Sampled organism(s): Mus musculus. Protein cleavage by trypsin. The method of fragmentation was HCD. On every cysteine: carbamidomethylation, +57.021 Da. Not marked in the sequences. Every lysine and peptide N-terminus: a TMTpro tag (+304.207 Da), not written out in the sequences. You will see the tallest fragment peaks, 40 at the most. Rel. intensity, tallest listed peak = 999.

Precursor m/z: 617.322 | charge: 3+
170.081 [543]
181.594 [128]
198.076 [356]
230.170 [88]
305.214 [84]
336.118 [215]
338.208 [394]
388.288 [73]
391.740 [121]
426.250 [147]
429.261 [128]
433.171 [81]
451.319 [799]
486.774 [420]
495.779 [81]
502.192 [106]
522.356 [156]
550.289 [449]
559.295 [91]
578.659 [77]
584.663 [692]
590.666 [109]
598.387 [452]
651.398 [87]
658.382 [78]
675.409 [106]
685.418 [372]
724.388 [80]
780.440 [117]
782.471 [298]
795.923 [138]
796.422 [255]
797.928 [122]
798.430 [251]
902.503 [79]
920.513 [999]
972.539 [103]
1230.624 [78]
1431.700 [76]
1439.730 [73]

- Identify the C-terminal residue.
  K, that is, lysine.

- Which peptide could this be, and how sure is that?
  RVDLS[+79.9663]DEEAK
Certainty: 0.99

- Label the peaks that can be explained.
  305.214 -> whole tag, 338.208 -> b3^2, 429.261 -> b5-H3PO4^2, 451.319 -> y1, 486.774 -> b6-H3PO4^2, 522.356 -> y2, 584.663 -> p-H3PO4^3, 651.398 -> y3, 658.382 -> b3-NH3, 675.409 -> b3, 780.440 -> y4, 972.539 -> b6-H3PO4, 1230.624 -> b8-H3PO4

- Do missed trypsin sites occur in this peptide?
  No cut occurred after R1, so the count is 1.

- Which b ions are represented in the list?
  b3.